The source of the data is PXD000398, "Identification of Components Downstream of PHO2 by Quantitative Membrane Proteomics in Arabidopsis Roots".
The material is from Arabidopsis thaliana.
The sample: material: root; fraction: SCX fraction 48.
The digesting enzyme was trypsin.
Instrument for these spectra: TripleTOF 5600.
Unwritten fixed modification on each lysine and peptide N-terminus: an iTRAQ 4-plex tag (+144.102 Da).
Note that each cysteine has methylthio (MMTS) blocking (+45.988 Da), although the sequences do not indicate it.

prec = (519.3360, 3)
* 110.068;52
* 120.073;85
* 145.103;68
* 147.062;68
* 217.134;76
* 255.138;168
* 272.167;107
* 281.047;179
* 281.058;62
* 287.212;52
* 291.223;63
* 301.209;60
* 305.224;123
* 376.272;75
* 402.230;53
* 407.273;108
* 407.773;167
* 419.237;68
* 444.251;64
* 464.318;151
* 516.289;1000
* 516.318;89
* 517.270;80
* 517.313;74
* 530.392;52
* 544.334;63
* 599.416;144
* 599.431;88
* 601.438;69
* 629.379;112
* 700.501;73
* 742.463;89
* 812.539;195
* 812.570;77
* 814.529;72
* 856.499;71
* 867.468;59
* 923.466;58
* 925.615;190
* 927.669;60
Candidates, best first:
* KLAVNLIPFPR	99%
Modified residues: only the fixed ones
Elemental formula: C69[13C]6H126N18[15N]2O15
Precursor error: +0.5 ppm
Bond coverage: 8 of 10
Stretches of unproven order: K1-L2, P10-R11
Labelled peaks:
272.167: y2
419.237: y3
516.289: y4
629.379: y5
742.463: y6
856.499: y7
530.392: b2
601.438: b3
700.501: b4
814.529: b5
407.773: b5++
464.318: b6++